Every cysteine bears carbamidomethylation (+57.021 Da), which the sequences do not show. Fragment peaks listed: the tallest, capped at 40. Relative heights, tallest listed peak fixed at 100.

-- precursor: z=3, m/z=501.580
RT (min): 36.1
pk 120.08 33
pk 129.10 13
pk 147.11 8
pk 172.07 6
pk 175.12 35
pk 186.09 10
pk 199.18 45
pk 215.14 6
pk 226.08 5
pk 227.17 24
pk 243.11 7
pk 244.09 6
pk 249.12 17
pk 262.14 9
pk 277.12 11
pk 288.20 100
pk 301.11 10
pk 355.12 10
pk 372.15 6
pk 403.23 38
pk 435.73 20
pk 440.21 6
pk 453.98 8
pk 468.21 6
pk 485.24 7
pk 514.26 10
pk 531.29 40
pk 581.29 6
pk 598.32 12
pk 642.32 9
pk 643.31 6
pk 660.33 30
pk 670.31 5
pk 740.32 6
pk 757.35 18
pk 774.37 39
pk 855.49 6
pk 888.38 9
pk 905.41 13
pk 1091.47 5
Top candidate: ILAN[Deamidated]GQMNEQDIR (confidence 85%); alternatively ILANGQ[Deamidated]MNEQDIR (confidence 10%)
Localization is not certain.
Intensity explained: 69%
Taxon: Homo sapiens
Ion assignments, taking the likeliest candidate: y1 (175.12), y2 (288.20), y3 (403.23), y4 (531.29), y5 (660.33), y6 (774.37), y7 (905.41), b2 (227.17), b6 (598.32), y4-17 (514.26), y5-18 (642.32), y6-17 (757.35), y7-17 (888.38), b6-17 (581.29), a2 (199.18), internal GQ (186.09), internal NE-18 (226.08), internal NE (244.09), internal N[Deamidated]GQ (301.11)

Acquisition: Sample organism: Homo sapiens. Proteolysis was carried out with trypsin. Precursors were fragmented using HCD.